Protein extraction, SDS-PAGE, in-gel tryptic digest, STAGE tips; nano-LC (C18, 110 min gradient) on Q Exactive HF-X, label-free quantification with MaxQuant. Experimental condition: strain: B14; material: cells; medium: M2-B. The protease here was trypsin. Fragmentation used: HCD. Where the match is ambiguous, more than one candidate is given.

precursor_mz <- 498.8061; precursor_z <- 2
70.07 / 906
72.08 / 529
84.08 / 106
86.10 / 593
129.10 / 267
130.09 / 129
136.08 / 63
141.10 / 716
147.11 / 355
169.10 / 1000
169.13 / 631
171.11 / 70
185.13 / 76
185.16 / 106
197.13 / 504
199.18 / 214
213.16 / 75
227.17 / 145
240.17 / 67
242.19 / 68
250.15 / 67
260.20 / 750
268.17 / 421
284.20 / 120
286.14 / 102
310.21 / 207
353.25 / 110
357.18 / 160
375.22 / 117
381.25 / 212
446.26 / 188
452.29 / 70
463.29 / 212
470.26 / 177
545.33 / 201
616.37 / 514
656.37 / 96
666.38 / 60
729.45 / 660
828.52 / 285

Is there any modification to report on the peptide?
No, none to report.

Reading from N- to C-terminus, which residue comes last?
It is lysine (K).

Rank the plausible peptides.
APVLAVADIK, 99%

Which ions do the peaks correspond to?
- 169.10: b2
- 70.07: P immonium
- 260.20: y2
- 141.10: a2
- 729.45: y7
- 169.13: internal PV-CO
- 86.10: L/I immonium
- 72.08: V immonium
- 616.37: y6
- 197.13: internal PV
- 268.17: b3
- 147.11: y1
- 828.52: y8
- 129.10: y1-H2O
- 381.25: b4
- 463.29: y9^2
- 310.21: internal PVL
- 545.33: y5
- 446.26: y4
- 357.18: internal AVAD
- 130.09: y1-NH3
- 284.20: internal VLA
- 375.22: y3
- 353.25: a4
- 84.08: K-NH3 immonium
- 185.16: internal VL-CO
- 286.14: internal VAD
- 185.13: internal LA
- 213.16: internal VL
- 171.11: internal AV
- 452.29: b5
- 242.19: y2-H2O
- 240.17: a3
- 250.15: b3-H2O

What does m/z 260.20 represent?
At m/z 260.20 the ion is y2, which denotes the last 2 residues (IK), charge 1+.

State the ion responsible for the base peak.
That's b2 at m/z 169.10, in other words the first 2 residues (AP), charge 1+.

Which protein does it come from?
Quinolinate synthase (nadA, D8DXP7), residues 213 to 222.

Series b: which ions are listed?
b2, b3, b4 and b5.